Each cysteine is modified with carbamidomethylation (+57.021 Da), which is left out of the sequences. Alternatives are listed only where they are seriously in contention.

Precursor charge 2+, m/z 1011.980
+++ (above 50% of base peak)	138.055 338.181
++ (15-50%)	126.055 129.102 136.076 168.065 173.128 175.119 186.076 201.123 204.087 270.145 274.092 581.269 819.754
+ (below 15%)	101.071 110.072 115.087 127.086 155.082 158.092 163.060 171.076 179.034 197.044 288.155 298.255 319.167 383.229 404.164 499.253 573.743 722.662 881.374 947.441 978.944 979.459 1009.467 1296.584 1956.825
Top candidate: SISLYYTGEKGQN(deam)QDYR
Assignment confidence: 75%
Other candidates: SISLYYTGEKGQ(deam)NQDYR (confidence 15%)
Protein: Nucleolin (NCL, P19338)
Annotation for the leading candidate: 338.181 y2+ | 136.076 imm. Y | 173.128 a2+ | 201.123 b2+ | 175.119 y1+ | 270.145 b3-H2O+ | 581.269 y4+ | 288.155 b3+ | 881.374 y7+ | 1296.584 y11+ | 383.229 b4-H2O+ | 1009.467 y8+ | 158.092 y1-NH3+ | 101.071 imm. Q

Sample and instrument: Organism: Homo sapiens. Sample details: material: fibroblast cells; treatment: interleukin 1-beta; extract: nuclear protein fraction; method: data-dependent LC-MS/MS, Q Exactive, label-free. Digestion protease: trypsin. Fragmentation method: HCD.